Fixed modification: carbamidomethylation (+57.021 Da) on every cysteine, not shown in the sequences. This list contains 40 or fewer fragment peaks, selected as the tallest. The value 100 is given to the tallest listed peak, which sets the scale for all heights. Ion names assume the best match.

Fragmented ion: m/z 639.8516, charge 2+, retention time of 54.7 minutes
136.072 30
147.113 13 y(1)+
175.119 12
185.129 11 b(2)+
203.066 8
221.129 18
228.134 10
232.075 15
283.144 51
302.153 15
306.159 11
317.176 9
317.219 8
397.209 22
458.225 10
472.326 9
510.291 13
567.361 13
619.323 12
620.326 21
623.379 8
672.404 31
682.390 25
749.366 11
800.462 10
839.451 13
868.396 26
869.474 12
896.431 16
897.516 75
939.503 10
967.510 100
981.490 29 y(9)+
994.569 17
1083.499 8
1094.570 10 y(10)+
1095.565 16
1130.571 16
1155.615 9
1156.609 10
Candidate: LAIISAEFTADK
Certainty: 0.90
Molecular formula: C58H95N13O19
Monoisotopic mass: 1277.6867 Da
Precursor mass error: +1.5 ppm
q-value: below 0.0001
Protein: Uncharacterized protein (FUT82_11700, A0A0B7GUJ0)
Residues: 129-140
Observed mass: 1277.689 Da
Stretches of unproven order: L1-A2, I4-D11
Probable second peptide in the scan: LKDAYGAHVTVITMGPPQAEAILR (4+), giving 175.119: y(1)+, 472.326: y(4)+, 672.404: y(6)+, 800.462: y(7)+, 897.516: y(8)+, 994.569: y(9)+, 1155.615: b(11)+

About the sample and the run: Experimental condition: organism: Treponema phagedenis; material: cell pellet. Enzyme used for proteolysis: trypsin. The instrument was Q Exactive.